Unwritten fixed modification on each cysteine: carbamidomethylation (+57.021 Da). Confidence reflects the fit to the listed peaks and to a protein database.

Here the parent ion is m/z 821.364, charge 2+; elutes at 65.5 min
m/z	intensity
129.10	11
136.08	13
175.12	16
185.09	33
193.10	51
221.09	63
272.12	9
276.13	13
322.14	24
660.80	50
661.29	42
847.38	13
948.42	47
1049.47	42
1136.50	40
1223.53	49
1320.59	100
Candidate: GYTPSSTTSVCYYR
How sure: confident
Other candidates: nothing close
Modified residues: only the fixed ones | Theoretical neutral mass: 1640.7141 Da | Bond coverage: 8 of 13 | Source protein: Stabilin-2 (STAB2, A0A2B4S9A7) | Measured neutral mass: 1640.713 Da
Identified fragments:
129.10	11	n/a
136.08	13	Y immonium
175.12	16	y1
185.09	33	int(PS)
193.10	51	a2
221.09	63	b2
272.12	9	int(PSS)
276.13	13	n/a
322.14	24	b3
660.80	50	y11++
661.29	42	n/a
847.38	13	y6
948.42	47	y7
1049.47	42	y8
1136.50	40	y9
1223.53	49	y10
1320.59	100	y11

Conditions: Material from Stylophora pistillata was analysed. Bleached skeletal powder cross-linked with BS3 (5 or 10 mM), decalcified in 0.5 M EDTA into soluble and insoluble fractions, SDS-PAGE stacked, in-gel trypsin digestion; C18 reversed-phase LC-MS/MS on Q Exactive HF, cross-link search. The sample: material: skeleton (cleaned skeletal powder); treatment: BS3 cross-linking; extract: EDTA-soluble skeletal organic matrix. Proteolytic enzyme: trypsin. Instrument = Q Exactive HF.